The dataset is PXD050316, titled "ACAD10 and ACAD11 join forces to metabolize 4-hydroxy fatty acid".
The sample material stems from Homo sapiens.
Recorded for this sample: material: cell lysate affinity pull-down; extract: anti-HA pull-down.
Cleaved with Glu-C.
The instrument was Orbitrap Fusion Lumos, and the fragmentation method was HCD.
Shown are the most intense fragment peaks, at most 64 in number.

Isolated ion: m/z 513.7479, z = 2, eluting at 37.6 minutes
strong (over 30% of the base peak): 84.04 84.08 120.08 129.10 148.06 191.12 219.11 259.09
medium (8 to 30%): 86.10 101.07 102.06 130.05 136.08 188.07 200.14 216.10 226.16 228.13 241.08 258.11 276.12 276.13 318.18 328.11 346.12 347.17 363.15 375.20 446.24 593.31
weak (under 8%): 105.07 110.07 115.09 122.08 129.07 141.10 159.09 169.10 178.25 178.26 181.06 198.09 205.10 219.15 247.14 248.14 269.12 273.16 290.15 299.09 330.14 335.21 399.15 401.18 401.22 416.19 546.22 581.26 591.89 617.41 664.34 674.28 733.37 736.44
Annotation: 148.06 y1; 276.12 y2; 363.15 y3; 581.26 y5; 219.11 b2; 318.18 b3; 446.24 b4; 593.31 b5; 664.34 b6; 130.05 y1-H2O; 258.11 y2-H2O; 259.09 y2-NH3; 346.12 y3-NH3; 733.37 b7-H2O; 191.12 a2; 198.09 int. SQ-H2O; 200.14 int. VQ-CO; 216.10 int. SQ; 219.15 int. FV-CO; 228.13 int. VQ; 247.14 int. FV; 248.14 int. QF-CO; 276.13 int. QF; 347.17 int. QFA; 375.20 int. FVQ; 84.04 imm(E-H2O); 101.07 imm(Q); 102.06 imm(E); 120.08 imm(F)
Top hit: AFVQFASQE
Reliability: near certain
Mods: none
Monoisotopic mass: 1025.4818 Da
Cleavages seen: 7 of 8
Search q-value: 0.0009